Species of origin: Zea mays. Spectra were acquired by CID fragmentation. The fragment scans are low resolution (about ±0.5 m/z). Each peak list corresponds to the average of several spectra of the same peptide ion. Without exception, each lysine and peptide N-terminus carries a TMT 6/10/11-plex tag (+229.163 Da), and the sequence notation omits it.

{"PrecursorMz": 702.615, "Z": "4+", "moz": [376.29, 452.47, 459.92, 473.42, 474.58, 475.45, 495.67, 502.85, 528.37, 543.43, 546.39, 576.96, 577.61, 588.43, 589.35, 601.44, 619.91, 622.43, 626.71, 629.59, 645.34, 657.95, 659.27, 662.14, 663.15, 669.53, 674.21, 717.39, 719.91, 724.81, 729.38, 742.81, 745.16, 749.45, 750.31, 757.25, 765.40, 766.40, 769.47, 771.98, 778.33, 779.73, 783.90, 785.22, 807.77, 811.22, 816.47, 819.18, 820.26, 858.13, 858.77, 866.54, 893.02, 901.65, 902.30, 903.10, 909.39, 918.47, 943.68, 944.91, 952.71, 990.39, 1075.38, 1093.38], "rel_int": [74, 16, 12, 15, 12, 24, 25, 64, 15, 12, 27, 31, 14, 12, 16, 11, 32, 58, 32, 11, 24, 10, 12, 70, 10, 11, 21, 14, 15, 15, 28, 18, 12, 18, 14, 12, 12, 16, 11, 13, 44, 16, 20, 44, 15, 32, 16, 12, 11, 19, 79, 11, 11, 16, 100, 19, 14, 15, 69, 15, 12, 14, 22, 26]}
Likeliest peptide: DM[+15.9949]EGAAVAYVADMFSTPAIFVK
Estimated confidence: near certain, 99%
Molecular formula: C122[13C]8H201N25[15N]2O37S2
Calculated monoisotopic mass: 2806.4327 Da
Share of listed intensity explained: 43%
Residues the ladder does not order: D1-A5, A6-A8, Y9-V10, P17-I19
Annotation:
- y1, 376.29
- y2, 475.45
- y3, 622.43
- y6(2+), 452.47
- y7(2+), 502.85
- y9(2+), 619.91
- y12(2+), 778.33
- b5, 749.45
- b8, 990.39
- b11(2+), 662.14
- b12(2+), 719.91
- b13(2+), 785.22
- b14(2+), 858.77
- b15(2+), 902.30